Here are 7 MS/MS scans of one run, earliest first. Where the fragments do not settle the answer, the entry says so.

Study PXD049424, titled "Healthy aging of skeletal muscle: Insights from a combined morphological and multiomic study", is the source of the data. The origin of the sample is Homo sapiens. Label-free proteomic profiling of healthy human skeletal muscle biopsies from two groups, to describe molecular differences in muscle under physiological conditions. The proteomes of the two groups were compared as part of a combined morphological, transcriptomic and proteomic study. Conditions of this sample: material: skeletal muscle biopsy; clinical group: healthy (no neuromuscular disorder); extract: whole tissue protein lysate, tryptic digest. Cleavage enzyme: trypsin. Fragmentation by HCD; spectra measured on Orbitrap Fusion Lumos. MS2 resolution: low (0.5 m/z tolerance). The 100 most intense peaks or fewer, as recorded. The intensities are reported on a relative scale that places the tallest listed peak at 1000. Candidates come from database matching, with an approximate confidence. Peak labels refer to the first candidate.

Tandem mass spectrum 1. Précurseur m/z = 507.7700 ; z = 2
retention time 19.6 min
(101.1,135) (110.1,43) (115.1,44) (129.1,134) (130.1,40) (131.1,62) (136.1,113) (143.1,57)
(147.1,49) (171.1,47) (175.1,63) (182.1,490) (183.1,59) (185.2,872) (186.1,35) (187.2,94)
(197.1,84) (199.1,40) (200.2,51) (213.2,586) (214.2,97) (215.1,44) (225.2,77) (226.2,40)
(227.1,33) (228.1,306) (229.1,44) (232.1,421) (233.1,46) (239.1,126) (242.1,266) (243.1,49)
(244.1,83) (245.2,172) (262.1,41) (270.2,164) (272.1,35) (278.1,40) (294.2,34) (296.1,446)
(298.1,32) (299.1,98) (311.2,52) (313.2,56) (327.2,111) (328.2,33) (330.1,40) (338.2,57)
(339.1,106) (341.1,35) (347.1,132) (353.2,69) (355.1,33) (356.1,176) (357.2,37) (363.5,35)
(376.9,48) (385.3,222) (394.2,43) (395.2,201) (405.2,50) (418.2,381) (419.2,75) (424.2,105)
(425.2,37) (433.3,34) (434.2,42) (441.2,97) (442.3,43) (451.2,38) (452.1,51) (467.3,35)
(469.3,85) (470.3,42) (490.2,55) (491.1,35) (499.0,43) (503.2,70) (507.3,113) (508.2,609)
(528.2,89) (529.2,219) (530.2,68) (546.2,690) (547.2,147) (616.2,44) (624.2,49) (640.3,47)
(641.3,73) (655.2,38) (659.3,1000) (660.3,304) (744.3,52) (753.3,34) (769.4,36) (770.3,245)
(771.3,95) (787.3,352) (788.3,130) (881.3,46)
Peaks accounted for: 115.1 (b2) | 175.1 (y1) | 200.2 (a3) | 228.1 (b3) | 232.1 (y2) | 338.2 (b4-H2O) | 339.1 (b4-NH3) | 347.1 (y3) | 356.1 (b4) | 357.2 (b4 isotope) | 418.2 (y4) | 419.2 (y4 isotope) | 451.2 (b5-H2O) | 469.3 (b5) | 528.2 (y5-H2O) | 529.2 (y5-NH3) | 530.2 (y5-NH3 isotope) | 546.2 (y5) | 547.2 (y5 isotope) | 659.3 (y6) | 660.3 (y6 isotope) | 770.3 (y7-NH3) | 771.3 (y7-NH3 isotope) | 787.3 (y7) | 788.3 (y7 isotope)
Best candidate: GGLQLQAN(deam)GR
Est. probability: 0.99
PTMs: deamidation on N8; Precursor mass error: +0.0 ppm

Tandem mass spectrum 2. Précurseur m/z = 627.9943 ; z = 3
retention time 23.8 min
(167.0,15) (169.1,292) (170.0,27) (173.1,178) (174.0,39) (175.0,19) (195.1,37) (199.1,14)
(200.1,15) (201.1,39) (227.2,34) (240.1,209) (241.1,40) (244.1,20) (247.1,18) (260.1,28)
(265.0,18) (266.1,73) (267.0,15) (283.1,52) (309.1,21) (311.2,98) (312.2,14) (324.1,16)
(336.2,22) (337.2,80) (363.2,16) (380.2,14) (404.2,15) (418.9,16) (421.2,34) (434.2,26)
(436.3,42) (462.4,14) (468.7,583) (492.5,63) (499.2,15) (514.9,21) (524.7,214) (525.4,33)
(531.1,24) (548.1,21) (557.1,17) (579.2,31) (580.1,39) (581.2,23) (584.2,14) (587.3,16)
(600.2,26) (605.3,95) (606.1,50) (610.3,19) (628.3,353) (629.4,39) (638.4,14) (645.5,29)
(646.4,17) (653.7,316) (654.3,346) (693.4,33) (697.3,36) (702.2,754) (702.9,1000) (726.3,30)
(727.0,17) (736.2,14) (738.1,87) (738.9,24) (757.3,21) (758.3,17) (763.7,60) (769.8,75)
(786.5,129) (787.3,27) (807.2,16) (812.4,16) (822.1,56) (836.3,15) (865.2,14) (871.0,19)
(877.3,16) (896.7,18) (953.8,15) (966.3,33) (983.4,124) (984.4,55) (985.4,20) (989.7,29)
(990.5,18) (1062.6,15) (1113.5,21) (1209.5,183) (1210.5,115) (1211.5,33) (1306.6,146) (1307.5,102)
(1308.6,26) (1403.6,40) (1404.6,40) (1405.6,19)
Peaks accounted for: 240.1 (b3) | 283.1 (a4) | 311.2 (b4) | 337.2 (b8^2) | 468.7 (y12^3) | 524.7 (y14^3) | 605.3 (y10^2) | 654.3 (y11^2) | 702.2 (y12^2) | 738.1 (y13^2) | 757.3 (y6) | 786.5 (y14^2) | 822.1 (y15^2) | 983.4 (y8) | 984.4 (y8 isotope) | 1209.5 (y10) | 1210.5 (y10 isotope) | 1306.6 (y11) | 1307.5 (y11 isotope) | 1403.6 (y12) | 1404.6 (y12 isotope)
Best candidate: AAPAPAPPPEPERPKEVE
Est. probability: 0.98
PTMs: none; Precursor mass error: -1.1 ppm; Specificity: one end was not made by the enzyme

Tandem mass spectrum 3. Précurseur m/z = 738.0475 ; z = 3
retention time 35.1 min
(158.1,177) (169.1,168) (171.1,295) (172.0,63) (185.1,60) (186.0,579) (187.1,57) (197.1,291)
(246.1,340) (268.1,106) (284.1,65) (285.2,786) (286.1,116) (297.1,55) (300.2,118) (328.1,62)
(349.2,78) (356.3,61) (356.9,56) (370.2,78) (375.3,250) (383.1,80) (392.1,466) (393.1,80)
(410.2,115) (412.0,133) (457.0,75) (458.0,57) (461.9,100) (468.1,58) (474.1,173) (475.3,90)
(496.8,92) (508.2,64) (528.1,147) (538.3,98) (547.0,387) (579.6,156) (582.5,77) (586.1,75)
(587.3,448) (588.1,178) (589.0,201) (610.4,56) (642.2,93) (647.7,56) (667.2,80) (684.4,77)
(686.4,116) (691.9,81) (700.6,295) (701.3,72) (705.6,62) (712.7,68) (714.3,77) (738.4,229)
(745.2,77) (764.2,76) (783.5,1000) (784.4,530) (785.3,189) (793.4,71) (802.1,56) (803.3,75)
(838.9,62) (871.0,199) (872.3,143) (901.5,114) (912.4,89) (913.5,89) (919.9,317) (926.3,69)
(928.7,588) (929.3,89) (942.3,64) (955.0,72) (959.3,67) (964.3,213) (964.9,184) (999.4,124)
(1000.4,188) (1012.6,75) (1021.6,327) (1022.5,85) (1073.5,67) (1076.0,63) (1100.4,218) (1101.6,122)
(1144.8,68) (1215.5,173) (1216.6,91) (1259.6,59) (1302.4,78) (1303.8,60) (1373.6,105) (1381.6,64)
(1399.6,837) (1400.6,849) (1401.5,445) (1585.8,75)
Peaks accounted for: 158.1 (y1-NH3) | 171.1 (b2) | 246.1 (y2) | 268.1 (b3-NH3) | 285.2 (b3) | 356.3 (b4) | 375.3 (y3) | 392.1 (y7^2) | 474.1 (y4) | 547.0 (b12-H2O^2) | 587.3 (y5) | 686.4 (y6) | 700.6 (y13^2) | 714.3 (b15^2) | 783.5 (y7) | 784.4 (y7 isotope) | 871.0 (y17^2) | 912.4 (y8) | 999.4 (y9) | 1100.4 (y10) | 1101.6 (y10 isotope) | 1215.5 (y11) | 1216.6 (y11 isotope) | 1302.4 (y12) | 1399.6 (y13) | 1400.6 (y13 isotope)
Best candidate: AVNANGVGKPSDTSEPVLVEAR via the M+2 peak
Est. probability: 0.90
PTMs: none

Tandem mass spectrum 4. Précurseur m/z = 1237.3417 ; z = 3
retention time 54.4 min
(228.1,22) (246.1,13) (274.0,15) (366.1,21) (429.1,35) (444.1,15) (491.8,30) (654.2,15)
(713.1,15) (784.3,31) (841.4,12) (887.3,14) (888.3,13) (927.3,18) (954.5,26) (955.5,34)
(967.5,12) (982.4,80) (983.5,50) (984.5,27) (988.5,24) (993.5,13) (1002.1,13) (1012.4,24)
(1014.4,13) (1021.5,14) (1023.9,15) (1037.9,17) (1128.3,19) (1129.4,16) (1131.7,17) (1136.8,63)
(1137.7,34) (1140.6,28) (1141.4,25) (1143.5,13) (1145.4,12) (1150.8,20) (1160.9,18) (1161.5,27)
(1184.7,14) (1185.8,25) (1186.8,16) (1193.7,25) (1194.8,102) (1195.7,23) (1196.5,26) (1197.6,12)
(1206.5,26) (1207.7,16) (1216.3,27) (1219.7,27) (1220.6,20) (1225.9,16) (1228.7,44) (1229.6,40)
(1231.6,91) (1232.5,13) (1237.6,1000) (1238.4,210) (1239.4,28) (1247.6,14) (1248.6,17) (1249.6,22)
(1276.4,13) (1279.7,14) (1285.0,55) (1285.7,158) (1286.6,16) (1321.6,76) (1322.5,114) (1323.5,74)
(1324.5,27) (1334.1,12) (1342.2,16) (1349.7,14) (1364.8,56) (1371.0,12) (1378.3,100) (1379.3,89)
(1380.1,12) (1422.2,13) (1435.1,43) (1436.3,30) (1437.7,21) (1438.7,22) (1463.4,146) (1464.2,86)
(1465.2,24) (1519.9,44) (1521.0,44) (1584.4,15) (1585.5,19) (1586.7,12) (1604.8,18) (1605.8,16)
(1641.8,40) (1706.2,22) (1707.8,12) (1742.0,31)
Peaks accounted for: 228.1 (b2) | 654.2 (b6-NH3) | 784.3 (b7) | 841.4 (b8) | 954.5 (b9) | 1140.6 (b11) | 1141.4 (b11 isotope) | 1161.5 (y33^3) | 1285.0 (y24^2) | 1322.5 (y12) | 1323.5 (y12 isotope) | 1349.7 (y25^2) | 1378.3 (y26^2) | 1435.1 (y27^2) | 1463.4 (y28^2) | 1519.9 (y29^2) | 1584.4 (y30^2) | 1586.7 (b31^2) | 1604.8 (b16-NH3) | 1605.8 (b16-NH3 isotope) | 1641.8 (y31^2) | 1706.2 (y32^2)
Best candidate: VKAENEIGIGEPSLPSRPVVAKDPIEPPGPPTN(deam)FR via the M+1 peak
Est. probability: 0.85
Other contenders: VKAENEIGIGEPSLPSRPVVAKDPIEPPGPPTNFR via the M+2 peak 0.05
The 1 Da shift has two readings: isotope or deamidation.
PTMs: deamidation on N33

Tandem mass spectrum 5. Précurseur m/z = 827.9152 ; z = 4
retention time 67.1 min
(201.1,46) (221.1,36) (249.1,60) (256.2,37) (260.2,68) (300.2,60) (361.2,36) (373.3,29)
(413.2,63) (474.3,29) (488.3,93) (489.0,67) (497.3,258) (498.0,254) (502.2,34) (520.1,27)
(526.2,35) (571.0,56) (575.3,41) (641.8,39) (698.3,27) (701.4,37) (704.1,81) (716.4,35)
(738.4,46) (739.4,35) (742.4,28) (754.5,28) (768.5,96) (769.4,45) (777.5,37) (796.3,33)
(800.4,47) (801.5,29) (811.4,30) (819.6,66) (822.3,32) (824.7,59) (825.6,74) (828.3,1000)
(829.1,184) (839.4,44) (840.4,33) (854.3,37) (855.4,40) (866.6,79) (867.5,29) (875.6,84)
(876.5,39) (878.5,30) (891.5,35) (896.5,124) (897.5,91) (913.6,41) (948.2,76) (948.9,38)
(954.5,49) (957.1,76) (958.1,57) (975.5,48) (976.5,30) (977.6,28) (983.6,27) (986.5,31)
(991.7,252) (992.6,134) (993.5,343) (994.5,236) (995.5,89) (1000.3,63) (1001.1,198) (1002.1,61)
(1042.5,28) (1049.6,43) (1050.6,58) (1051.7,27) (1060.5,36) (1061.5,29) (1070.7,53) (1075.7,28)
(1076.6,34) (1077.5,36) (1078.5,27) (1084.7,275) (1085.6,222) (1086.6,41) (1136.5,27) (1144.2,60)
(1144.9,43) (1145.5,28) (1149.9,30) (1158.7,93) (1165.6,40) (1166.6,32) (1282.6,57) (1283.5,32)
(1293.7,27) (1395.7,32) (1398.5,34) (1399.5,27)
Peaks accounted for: 201.1 (b2) | 260.2 (y2) | 300.2 (b3) | 361.2 (y3) | 413.2 (b4) | 474.3 (y4) | 497.3 (y9^2) | 526.2 (b5) | 571.0 (y10^2) | 575.3 (y5) | 698.3 (y13^2) | 738.4 (y6) | 777.5 (b7) | 825.6 (b15^2) | 839.4 (y7) | 875.6 (b16^2 or b8-NH3) | 896.5 (y8) | 897.5 (y8 isotope) | 983.6 (b27^3) | 993.5 (y9) | 994.5 (y9 isotope) | 1001.1 (b18^2) | 1049.6 (b19^2) | 1060.5 (b10-H2O) | 1084.7 (b20^2) | 1158.7 (b21^2) | 1395.7 (y13)
Best candidate: AEVLIHNN(deam)ADGTYHITYSPAFPGTYTITIK
Est. probability: 0.35
Other contenders: AEVLIHN(deam)NADGTYHITYSPAFPGTYTITIK 0.15; AEVLIHNNADGTYHITYSPAFPGTYTITIK via the M+1 peak 0.10

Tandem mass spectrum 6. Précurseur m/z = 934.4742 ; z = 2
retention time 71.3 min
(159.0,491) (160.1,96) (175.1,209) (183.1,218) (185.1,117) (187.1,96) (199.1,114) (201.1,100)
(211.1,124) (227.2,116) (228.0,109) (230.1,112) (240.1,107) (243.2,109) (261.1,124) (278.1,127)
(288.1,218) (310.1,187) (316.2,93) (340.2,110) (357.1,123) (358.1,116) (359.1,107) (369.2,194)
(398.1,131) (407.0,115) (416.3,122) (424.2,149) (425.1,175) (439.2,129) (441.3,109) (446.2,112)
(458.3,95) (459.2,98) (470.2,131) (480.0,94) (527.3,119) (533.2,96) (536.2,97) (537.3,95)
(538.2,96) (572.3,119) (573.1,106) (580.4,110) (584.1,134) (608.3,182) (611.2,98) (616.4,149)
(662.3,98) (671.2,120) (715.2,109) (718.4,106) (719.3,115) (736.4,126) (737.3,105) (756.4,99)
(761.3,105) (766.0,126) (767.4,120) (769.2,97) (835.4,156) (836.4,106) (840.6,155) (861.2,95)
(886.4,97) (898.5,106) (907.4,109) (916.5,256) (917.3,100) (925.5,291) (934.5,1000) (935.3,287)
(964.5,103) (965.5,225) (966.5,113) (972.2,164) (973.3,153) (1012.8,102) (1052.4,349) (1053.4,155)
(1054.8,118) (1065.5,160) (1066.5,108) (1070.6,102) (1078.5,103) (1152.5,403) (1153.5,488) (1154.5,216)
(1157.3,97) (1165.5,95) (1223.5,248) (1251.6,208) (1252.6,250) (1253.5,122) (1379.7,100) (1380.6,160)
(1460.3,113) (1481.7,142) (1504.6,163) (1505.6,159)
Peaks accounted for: 159.0 (imm W) | 183.1 (b2-H2O) | 201.1 (b2) | 310.1 (y2) | 369.2 (b3-H2O) | 424.2 (y3) | 470.2 (b4-H2O) | 537.3 (y4) | 608.3 (y5) | 616.4 (b5) | 715.2 (b6) | 719.3 (y6-H2O) | 737.3 (y6) | 836.4 (y7) | 886.4 (b8-NH3) | 925.5 (parent-H2O^2) | 965.5 (y8) | 966.5 (y8 isotope) | 1066.5 (y9) | 1153.5 (y10) | 1154.5 (y10 isotope) | 1252.6 (y11) | 1253.5 (y11 isotope) | 1380.6 (y12) | 1481.7 (y13)
Best candidate: LSWTQVSTEVQ(deam)ALNYK
Est. probability: 0.55
Other contenders: LSWTQVSTEVQALNYK via the M+1 peak 0.10; LSWTQ(deam)VSTEVQALNYK 0.10

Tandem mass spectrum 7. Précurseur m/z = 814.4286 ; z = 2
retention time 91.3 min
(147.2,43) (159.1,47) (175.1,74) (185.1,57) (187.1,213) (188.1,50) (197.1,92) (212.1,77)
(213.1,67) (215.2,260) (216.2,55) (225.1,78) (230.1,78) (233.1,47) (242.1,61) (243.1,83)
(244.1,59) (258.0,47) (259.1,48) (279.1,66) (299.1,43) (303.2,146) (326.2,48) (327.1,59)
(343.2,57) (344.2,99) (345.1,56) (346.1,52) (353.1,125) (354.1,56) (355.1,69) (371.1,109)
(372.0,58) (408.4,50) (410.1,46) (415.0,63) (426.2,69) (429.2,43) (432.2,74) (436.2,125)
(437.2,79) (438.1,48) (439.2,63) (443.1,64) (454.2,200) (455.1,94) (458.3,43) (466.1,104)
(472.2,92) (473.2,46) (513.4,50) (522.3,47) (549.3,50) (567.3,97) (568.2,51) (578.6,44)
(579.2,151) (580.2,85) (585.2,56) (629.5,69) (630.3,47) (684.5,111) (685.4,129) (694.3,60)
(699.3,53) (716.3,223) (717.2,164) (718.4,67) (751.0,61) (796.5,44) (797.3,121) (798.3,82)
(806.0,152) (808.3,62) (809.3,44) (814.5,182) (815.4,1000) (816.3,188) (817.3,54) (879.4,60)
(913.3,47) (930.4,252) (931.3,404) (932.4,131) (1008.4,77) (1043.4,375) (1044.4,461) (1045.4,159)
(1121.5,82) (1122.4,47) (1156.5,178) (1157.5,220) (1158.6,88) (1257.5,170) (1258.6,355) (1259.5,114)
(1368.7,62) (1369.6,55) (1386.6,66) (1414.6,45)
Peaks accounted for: 175.1 (y1) | 215.2 (a2) | 225.1 (b2-H2O) | 243.1 (b2) | 303.2 (y2) | 343.2 (a3) | 353.1 (b3-H2O) | 371.1 (b3) | 408.4 (y6^2) | 432.2 (y3) | 454.2 (b4-H2O) | 472.2 (b4) | 522.3 (y8^2) | 567.3 (b5-H2O) | 579.2 (y4) | 585.2 (b5) | 629.5 (y10^2) | 699.3 (y5-NH3) | 716.3 (y5) | 797.3 (y6-H2O) | 913.3 (y7-NH3) | 930.4 (y7) | 1043.4 (y8) | 1156.5 (y9) | 1257.5 (y10)
Best candidate: ELQTLIDVHFEQR
Est. probability: 0.99
PTMs: none; Precursor mass error: +3.7 ppm; Specificity: one end was not made by the enzyme